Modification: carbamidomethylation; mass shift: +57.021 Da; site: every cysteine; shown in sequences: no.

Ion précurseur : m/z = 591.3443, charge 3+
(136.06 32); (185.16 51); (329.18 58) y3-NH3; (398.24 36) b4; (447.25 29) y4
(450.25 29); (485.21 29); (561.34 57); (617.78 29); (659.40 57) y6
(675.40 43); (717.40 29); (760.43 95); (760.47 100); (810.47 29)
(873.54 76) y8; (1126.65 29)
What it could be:
1) LAVNVMGTLLTVLTQAK (0.90)
PTMs: none | Elemental formula: C79H142N20O23S | Calculated mass: 1771.0277 Da | Mass error: -9.4 ppm | Explained intensity: 32% | Bonds covered: 4 of 16 | From protein: Integrator complex subunit 2 (INTS2, Q9H0H0) | Observed mass: 1771.011 Da | Order not shown by the fragments: L1-N4, V5-L9, L10-T11, V12-L13, T14-K17

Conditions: Biological source: Homo sapiens. Sample conditions: strain: induced pluripotent stem cell line 606A1, passage 46; material: cell lysate. Protease: trypsin. The instrument used was TripleTOF 5600.